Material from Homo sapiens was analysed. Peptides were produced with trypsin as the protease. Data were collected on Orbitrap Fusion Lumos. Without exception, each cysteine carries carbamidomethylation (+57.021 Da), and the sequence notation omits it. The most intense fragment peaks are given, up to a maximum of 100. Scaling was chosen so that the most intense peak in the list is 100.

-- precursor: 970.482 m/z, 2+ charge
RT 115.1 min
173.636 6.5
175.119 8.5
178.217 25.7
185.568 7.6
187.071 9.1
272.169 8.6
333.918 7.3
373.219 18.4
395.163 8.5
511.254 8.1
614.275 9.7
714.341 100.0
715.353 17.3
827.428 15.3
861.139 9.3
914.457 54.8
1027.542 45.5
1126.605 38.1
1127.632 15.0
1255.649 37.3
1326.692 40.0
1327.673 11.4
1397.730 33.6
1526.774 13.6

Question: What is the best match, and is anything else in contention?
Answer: GGLGEEAAEVLSIPEDTPR
Certainty: high

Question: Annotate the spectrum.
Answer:
  175.12 y1
  187.07 int. GE
  272.17 y2
  373.22 y3
  614.28 b7
  714.34 y6
  827.43 y7
  914.46 y8
  1027.54 y9
  1126.61 y10
  1255.65 y11
  1326.69 y12
  1397.73 y13
  1526.77 y14